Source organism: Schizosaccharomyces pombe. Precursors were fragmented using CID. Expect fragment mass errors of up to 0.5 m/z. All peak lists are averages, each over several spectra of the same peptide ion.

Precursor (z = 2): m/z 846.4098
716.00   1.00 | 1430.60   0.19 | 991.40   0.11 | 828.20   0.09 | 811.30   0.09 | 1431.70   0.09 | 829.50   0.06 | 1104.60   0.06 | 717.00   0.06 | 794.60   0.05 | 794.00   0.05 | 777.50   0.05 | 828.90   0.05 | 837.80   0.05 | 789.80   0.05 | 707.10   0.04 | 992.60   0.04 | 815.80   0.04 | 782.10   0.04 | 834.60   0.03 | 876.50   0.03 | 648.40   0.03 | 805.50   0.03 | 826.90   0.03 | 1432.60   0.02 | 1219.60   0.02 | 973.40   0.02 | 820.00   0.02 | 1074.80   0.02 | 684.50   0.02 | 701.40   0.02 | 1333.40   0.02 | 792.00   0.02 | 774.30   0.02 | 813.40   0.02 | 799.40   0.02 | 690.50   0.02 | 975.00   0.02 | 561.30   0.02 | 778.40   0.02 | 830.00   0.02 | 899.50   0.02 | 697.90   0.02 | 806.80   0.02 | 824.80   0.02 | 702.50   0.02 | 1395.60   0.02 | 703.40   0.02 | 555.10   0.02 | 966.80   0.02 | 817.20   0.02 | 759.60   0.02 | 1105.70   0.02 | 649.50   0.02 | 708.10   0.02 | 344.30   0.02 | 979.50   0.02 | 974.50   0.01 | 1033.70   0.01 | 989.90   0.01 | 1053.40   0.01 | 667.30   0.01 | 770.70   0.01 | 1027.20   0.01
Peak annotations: 648.40 (y6); 777.50 (y7 +E); 876.50 (y8 +V); 991.40 (y9 +D); 1104.60 (y10 +I); 1219.60 (y11 +D); 716.00 (y13²⁺ +PN); 701.40 (b6); 973.40 (y9-H2O); 684.50 (b6-NH3); 1430.60 (b13 or y13); 649.50 (y6 iso1); 778.40 (y7 iso1); 992.60 (y9 iso1); 1105.70 (y10 iso1)
Top candidate: NFPNDIDVESSIVDK
Confidence: almost certain, 99%
Calculated mass: 1690.8050 Da
From protein: DNA-directed RNA polymerase III subunit rpc3 (rpc82, Q9C106)
Position in protein: 328-342
Taxon: Schizosaccharomyces pombe
Order taken from the database: N1-F2, P3-N4, S10-K15